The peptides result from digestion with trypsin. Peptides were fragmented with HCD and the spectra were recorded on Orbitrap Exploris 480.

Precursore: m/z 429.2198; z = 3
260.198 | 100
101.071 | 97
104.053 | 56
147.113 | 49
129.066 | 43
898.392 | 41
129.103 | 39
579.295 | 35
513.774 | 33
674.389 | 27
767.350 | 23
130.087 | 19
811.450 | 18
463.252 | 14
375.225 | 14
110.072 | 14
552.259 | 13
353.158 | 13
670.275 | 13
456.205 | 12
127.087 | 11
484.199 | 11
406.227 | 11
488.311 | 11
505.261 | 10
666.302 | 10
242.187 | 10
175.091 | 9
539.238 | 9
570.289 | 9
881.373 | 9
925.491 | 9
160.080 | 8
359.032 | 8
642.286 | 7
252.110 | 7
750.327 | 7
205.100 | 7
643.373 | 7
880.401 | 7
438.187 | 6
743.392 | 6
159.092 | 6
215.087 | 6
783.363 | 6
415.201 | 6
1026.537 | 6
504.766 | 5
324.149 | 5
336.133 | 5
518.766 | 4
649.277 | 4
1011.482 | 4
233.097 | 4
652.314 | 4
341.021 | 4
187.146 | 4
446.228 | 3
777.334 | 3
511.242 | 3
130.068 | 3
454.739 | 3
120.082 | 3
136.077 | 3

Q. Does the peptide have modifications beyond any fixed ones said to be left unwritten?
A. No, none.

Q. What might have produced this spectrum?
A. GAMTNHWIDLK (90%); else GAMTNHWIDIK (5%)
The I/L forms fit the peaks equally well.

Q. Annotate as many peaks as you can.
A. [(101.071, "a2"), (104.053, "imm M"), (110.072, "imm H"), (129.066, "b2"), (129.103, "y1-18"), (130.068, "b2 M+1"), (130.087, "y1-17"), (147.113, "y1"), (159.092, "imm W"), (205.100, "MT-28 internal"), (215.087, "MT-18 internal"), (233.097, "MT internal"), (242.187, "y2-18"), (252.110, "NH internal"), (260.198, "y2"), (324.149, "HW internal"), (353.158, "TNH internal"), (375.225, "y3"), (406.227, "y6(2+)"), (415.201, "WID internal"), (438.187, "NHW internal"), (454.739, "y7-17(2+)"), (463.252, "y7(2+)"), (484.199, "MTNH internal"), (488.311, "y4"), (504.766, "y8-18(2+)"), (505.261, "y8-17(2+)"), (513.774, "y8(2+)"), (539.238, "TNHW internal"), (552.259, "HWID internal"), (570.289, "y9-18(2+)"), (579.295, "y9(2+)"), (674.389, "y5"), (811.450, "y6"), (925.491, "y7"), (1026.537, "y8")]

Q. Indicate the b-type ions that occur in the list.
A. b2.

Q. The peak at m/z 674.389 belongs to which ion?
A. m/z 674.389 is assigned as y5, that is, the last 5 residues (WIDLK), charge 1+.